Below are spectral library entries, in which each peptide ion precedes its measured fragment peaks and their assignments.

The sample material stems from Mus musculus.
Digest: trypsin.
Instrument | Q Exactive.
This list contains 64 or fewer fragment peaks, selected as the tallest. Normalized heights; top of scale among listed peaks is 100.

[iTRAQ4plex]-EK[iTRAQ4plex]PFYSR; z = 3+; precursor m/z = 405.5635
[101.088,5]
[110.071,20]
[112.087,8] <imm. R-NH3>
[120.081,12] <imm. F>
[130.061,4]
[130.127,10]
[136.076,43] <imm. Y>
[145.108,56] <cleaved tag>
[145.114,9]
[158.093,20] <y1-NH3>
[163.119,9]
[175.119,66] <y1>
[184.132,9]
[195.159,5]
[217.134,23]
[223.108,7]
[228.183,18]
[244.177,6]
[245.128,34]
[246.157,19] <a1>
[246.193,6]
[251.102,9]
[259.154,4]
[259.680,23]
[262.151,9] <y2>
[273.678,9] <b2²⁺>
[274.152,14] <b1>
[283.144,7]
[291.215,100]
[301.199,28]
[333.735,4]
[348.236,4]
[356.242,4]
[370.257,5]
[381.741,28]
[384.237,4]
[388.232,18]
[388.269,7]
[395.254,5]
[395.739,13] <b4²⁺>
[402.247,32]
[408.189,17] <y3-NH3>
[425.214,14] <y3>
[454.278,7]
[463.273,7]
[471.270,15] <y6²⁺>
[517.327,5] <K[iTRAQ4plex]PF internal>
[526.787,7]
[535.792,7]
[565.274,5]
[566.276,9]
[572.283,16] <y4>
[580.310,4]
[618.377,4]
[651.325,4] <y5-H2O>
[652.310,8] <y5-NH3>
[664.342,5]
[665.345,22]
[665.412,5]
[667.342,19]
[669.337,47] <y5>
[797.431,14]
[908.465,4]
[926.474,13]
Probability: 99%

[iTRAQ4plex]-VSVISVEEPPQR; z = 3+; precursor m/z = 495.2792
[102.055,12] <imm. E>
[110.071,6]
[120.081,9]
[136.076,5]
[145.108,8] <cleaved tag>
[158.092,4] <y1-NH3>
[159.113,8] <SV-CO internal>
[169.134,2]
[175.119,23] <y1>
[181.097,3]
[187.108,3] <SV internal>
[190.098,2]
[201.124,4] <IS internal>
[209.092,3]
[216.183,3] <a1>
[226.119,7] <PQ internal>
[229.118,4] <VE internal>
[241.082,6] <EE-H2O internal>
[244.177,7] <b1>
[249.145,18] <y4²⁺>
[259.092,5] <EE internal>
[286.151,3] <y2-NH3>
[291.215,11]
[303.177,5] <y2>
[305.161,11]
[306.695,3]
[313.200,3] <b2-H2O>
[323.171,4] <PPQ internal>
[331.210,15] <b2>
[340.198,5]
[341.182,5]
[366.177,3]
[383.203,9] <y3-NH3>
[400.230,30] <y3>
[402.283,16] <a3>
[404.299,2]
[412.268,13] <b3-H2O>
[416.226,3]
[417.222,3]
[428.275,3]
[430.278,53] <b3>
[437.251,6]
[479.273,4] <y4-H2O>
[480.256,16] <y4-NH3>
[487.264,3]
[497.283,100] <y4>
[515.367,4] <a4>
[529.311,2]
[530.305,3]
[543.363,23] <b4>
[554.343,4]
[608.315,7] <y5-H2O>
[611.383,2]
[612.384,50] <b5-H2O>
[626.326,13] <y5>
[630.395,18] <b5>
[699.377,2]
[711.453,8] <b6-H2O>
[737.358,7] <y6-H2O>
[755.369,21] <y6>
[844.486,4]
[854.438,4] <y7>
[858.507,3] <b7>
[941.470,4] <y8>
Probability: 99%

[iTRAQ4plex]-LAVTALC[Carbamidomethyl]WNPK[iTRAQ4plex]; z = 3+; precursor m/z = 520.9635
[102.055,13]
[110.071,22]
[120.081,25]
[130.065,10]
[133.043,12] <imm. C(cam)>
[136.076,36]
[145.109,22] <cleaved tag>
[159.092,36] <imm. W>
[163.118,7]
[175.119,20]
[183.113,12]
[183.149,10]
[226.119,6]
[228.183,7]
[244.178,7]
[255.145,6]
[258.194,6] <b1>
[262.151,6]
[291.215,100] <y1>
[295.178,11]
[301.199,6]
[329.230,9] <b2>
[343.246,12]
[388.268,56] <y2>
[402.247,10]
[404.299,22]
[405.260,7]
[420.257,13]
[428.300,12] <b3>
[442.277,7]
[442.315,21]
[444.256,10]
[462.283,6]
[478.281,6]
[491.294,12]
[502.312,6] <y3>
[502.742,12]
[511.336,12] <b4-H2O>
[517.311,5]
[518.346,8]
[529.346,12] <b4>
[543.326,7]
[559.764,28]
[567.364,9]
[569.343,10]
[577.310,28]
[582.374,12] <b5-H2O>
[588.322,8]
[589.353,26]
[600.385,21] <b5>
[603.349,6]
[604.349,12]
[614.362,12]
[616.303,6]
[626.399,20]
[651.312,17]
[713.472,7] <b6>
[740.374,6]
[766.422,10]
[783.417,6]
[833.417,9]
[869.417,6]
[898.451,8]
[1118.520,6]
Probability: 99%

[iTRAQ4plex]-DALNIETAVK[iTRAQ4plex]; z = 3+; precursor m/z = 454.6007
[102.055,5] <imm. E>
[110.071,10]
[120.081,5]
[130.065,6]
[133.043,1]
[136.076,10]
[140.032,1]
[145.097,2] <TA-CO internal>
[145.108,16] <cleaved tag>
[145.114,1]
[159.092,3]
[173.092,2] <TA internal>
[175.119,3]
[213.087,2]
[225.098,1]
[228.182,6]
[246.193,3]
[247.108,1]
[251.150,1]
[260.136,3] <b1>
[274.188,1] <y1-NH3>
[289.212,1]
[291.215,100] <y1>
[292.179,1]
[301.199,9]
[309.204,2]
[310.176,4]
[331.174,8] <b2>
[338.182,5]
[359.205,1]
[390.284,14] <y2>
[404.299,3]
[416.263,4] <a3>
[419.241,2]
[436.267,3]
[437.249,2]
[444.258,12] <b3>
[461.321,6] <y3>
[494.284,1]
[506.273,1]
[510.231,1]
[511.238,2]
[512.222,4]
[530.307,3] <a4>
[551.368,4]
[556.297,1]
[557.299,2]
[558.301,34] <b4>
[562.368,9] <y4>
[565.312,4]
[623.314,1]
[625.309,2]
[643.394,1] <a5>
[655.392,1]
[666.395,4]
[671.386,6] <b5>
[673.400,3] <y5-H2O>
[691.411,1] <y5>
[706.311,1]
[707.303,1]
[764.428,2]
[765.464,5]
[800.428,1] <b6>
[820.390,2]
Probability: 99%

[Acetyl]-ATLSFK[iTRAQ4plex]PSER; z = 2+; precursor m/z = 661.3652
[145.108,22] <cleaved tag>
[158.092,8] <y1-NH3>
[169.097,6]
[175.119,56] <y1>
[187.108,4] <a2>
[187.144,20] <TL-CO internal>
[197.092,15] <b2-H2O>
[215.103,48] <b2>
[215.139,5] <TL internal>
[228.182,13]
[282.181,10]
[284.160,8] <TLS-H2O internal>
[291.215,9]
[300.191,6] <a3>
[301.199,15]
[302.170,5] <TLS internal>
[304.161,5] <y2>
[310.176,16] <b3-H2O>
[328.186,13] <b3>
[379.197,4]
[380.725,10] <y5²⁺>
[388.268,6]
[390.193,7]
[397.208,17] <b4-H2O>
[415.218,7] <b4>
[420.273,7] <FK[iTRAQ4plex] internal>
[428.214,4]
[448.267,9]
[454.259,14] <y6²⁺>
[471.219,16] <y4-NH3>
[479.310,6]
[485.321,5]
[488.246,72] <y4>
[489.294,4] <SFK[iTRAQ4plex]-H2O internal>
[497.775,34] <y7²⁺>
[507.305,25] <SFK[iTRAQ4plex] internal>
[554.317,20] <y8²⁺>
[604.842,20] <y9²⁺>
[620.389,7] <LSFK[iTRAQ4plex] internal>
[652.362,10] <precursor-H2O²⁺>
[700.415,5]
[743.418,6] <y5-NH3>
[760.444,25] <y5>
[806.490,8] <a6>
[820.433,7]
[831.430,5]
[832.431,10]
[834.486,14] <b6>
[850.443,5]
[890.487,5] <y6-NH3>
[907.512,36] <y6>
[931.503,5]
[934.511,6]
[976.532,8] <y7-H2O>
[977.520,14] <y7-NH3>
[993.544,4]
[994.544,100] <y7>
[1045.546,11]
[1064.575,5]
[1107.628,24] <y8>
[1159.604,5]
[1176.586,20]
[1177.616,40]
[1208.674,5] <y9>
Probability: 99%